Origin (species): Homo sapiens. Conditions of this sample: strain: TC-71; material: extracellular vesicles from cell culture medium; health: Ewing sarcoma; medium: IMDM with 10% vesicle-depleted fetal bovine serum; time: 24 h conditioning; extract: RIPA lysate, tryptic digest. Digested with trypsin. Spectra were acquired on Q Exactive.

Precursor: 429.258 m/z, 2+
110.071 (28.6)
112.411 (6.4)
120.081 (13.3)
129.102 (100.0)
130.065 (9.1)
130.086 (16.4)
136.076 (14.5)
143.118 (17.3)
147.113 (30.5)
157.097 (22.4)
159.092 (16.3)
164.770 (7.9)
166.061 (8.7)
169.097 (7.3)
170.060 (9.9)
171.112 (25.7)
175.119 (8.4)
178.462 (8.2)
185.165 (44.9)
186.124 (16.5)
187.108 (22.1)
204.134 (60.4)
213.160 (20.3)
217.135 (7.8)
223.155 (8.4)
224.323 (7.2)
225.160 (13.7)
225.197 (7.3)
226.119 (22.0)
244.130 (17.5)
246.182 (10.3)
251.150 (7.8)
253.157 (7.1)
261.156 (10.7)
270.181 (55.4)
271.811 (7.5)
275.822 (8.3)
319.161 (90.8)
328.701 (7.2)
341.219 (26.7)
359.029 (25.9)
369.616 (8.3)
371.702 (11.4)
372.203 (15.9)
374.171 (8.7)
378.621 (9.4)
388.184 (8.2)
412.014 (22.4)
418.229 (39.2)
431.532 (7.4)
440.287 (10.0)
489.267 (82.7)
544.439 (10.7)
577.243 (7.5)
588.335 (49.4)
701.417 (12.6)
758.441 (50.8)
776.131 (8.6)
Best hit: VGLVAVD(cam)K (about even) / VGLVAVDK(cam) (less likely)
Neutral mass: 856.501 Da
Fragment matches, assuming the first:
- a2, 129.102
- y1-NH3, 130.086
- GL-CO internal, 143.118
- y1, 147.113
- b2, 157.097
- GL internal, 171.112
- LV-CO internal, 185.165
- LV internal, 213.160
- b3, 270.181
- y2, 319.161
- GLVA internal, 341.219
- y3, 418.229
- b5, 440.287
- y4, 489.267
- y5, 588.335
- y6, 701.417
- y7, 758.441